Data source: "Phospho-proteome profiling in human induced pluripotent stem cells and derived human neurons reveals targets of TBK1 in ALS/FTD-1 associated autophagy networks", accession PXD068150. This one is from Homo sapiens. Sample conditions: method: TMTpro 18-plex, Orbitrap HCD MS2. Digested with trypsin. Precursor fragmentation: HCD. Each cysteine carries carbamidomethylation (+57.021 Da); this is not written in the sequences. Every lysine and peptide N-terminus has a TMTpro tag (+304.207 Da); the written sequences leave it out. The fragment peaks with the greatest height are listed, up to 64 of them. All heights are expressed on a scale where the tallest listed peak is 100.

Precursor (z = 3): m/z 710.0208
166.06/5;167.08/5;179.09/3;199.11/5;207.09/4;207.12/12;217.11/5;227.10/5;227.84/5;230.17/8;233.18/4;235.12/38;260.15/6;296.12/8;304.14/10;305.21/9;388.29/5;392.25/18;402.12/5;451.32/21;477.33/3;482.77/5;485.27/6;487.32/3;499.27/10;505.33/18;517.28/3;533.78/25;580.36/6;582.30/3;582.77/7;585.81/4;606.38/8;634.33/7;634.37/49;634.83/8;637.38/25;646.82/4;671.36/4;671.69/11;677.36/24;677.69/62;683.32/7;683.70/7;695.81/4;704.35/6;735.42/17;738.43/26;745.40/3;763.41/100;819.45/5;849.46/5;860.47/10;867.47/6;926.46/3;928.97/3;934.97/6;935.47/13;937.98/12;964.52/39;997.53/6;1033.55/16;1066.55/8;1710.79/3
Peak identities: y1 = 451.32 | y2 = 580.36 | y3 = 637.38 | y4 = 738.43 | y5 = 867.47 | y6 = 964.52 | y6^2 = 482.77 | y9^2 = 683.32 | b1 = 392.25 | b2 = 505.33 | b3 = 634.37 | b4 = 763.41 | b5 = 860.47 | b6 = 997.53 | b6^2 = 499.27 | b7^2 = 582.77 | b9^2 = 695.81 | y5-18 = 849.46 | y7-98 = 1033.55 | y7-98^2 = 517.28 | y8-98^2 = 585.81 | y9-98^2 = 634.33 | b2-18 = 487.32 | b4-18 = 745.40 | b7-98 = 1066.55 | b7-98^2 = 533.78 | b8-98^2 = 582.30 | b9-98^2 = 646.82 | a2 = 477.33 | a3 = 606.38 | a4 = 735.42 | parent-98^3 = 677.36 | parent-17^3 = 704.35 | internal EP-28 = 199.11 | internal PH-28 = 207.12 | internal EP = 227.10 | internal PH = 235.12 | internal PHS(+79.97) = 402.12 | cleaved tag = 305.21 | y9-98^2+i = 634.83
Peptide call: SLEEPHS(+79.97)PETGEK
How sure: confident, 99%
Modified residues: phosphorylation on S7
Intensity explained: 74%
Backbone bonds with an ion: 12 of 12
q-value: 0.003
Protein match: APC membrane recruitment protein 1 (AMER1, Q5JTC6)
Peptide ends: one end was not made by the enzyme